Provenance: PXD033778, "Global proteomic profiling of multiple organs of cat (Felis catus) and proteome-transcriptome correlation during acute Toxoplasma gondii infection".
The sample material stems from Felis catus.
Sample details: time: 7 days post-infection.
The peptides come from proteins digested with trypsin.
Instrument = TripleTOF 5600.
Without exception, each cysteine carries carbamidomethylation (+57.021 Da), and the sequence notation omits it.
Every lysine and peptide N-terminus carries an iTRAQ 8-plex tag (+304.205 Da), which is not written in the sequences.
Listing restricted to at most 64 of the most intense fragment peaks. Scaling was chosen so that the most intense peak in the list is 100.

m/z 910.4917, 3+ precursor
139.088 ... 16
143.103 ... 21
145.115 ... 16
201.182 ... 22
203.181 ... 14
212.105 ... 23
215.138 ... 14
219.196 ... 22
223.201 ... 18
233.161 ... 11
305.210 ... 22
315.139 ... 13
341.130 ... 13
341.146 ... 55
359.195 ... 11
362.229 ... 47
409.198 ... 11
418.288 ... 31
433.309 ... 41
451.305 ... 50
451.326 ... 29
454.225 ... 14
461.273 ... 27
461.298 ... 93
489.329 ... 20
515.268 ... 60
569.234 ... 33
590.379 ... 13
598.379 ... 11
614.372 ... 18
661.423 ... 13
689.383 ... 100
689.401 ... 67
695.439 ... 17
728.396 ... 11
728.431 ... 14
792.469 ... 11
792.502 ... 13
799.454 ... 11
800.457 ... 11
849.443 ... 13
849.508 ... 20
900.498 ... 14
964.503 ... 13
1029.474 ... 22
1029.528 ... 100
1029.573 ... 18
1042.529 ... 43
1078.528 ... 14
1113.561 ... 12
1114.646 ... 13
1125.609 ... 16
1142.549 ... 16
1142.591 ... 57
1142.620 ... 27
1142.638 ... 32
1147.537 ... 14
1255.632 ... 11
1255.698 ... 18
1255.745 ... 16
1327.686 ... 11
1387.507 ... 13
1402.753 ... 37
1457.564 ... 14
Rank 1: GVPMPNELIFITANEANYK
Posterior probability: 99%
Modified residues: only the fixed ones | Chemical formula: C110[13C]14H197N29[15N]2O35S | Matched intensity: 45% | Cleavages seen: 14 of 18 | Protein match: Alpha-2-macroglobulin (A2M, A0ABI7YCN6) | Organism: Felis catus | Residues the ladder does not order: P3-M4, P5-N6, I11-T12, N14-E15
Matched peaks: 305.21: tag ion; 341.15: internal-PNE; 362.23: b(1); 433.31: a(2); 451.33: y(1); 454.23: internal-PNEL; 461.30: b(2); 569.23: internal-PMPNE; 614.37: y(2); 689.40: b(4); 728.43: y(3); 799.45: y(4); 800.46: y(4) iso1; 900.50: b(6); 1029.53: b(7); 1042.53: y(6); 1113.56: y(7); 1125.61: b(8)-NH3; 1142.62: b(8); 1255.70: b(9); 1327.69: y(9); 1402.75: b(10)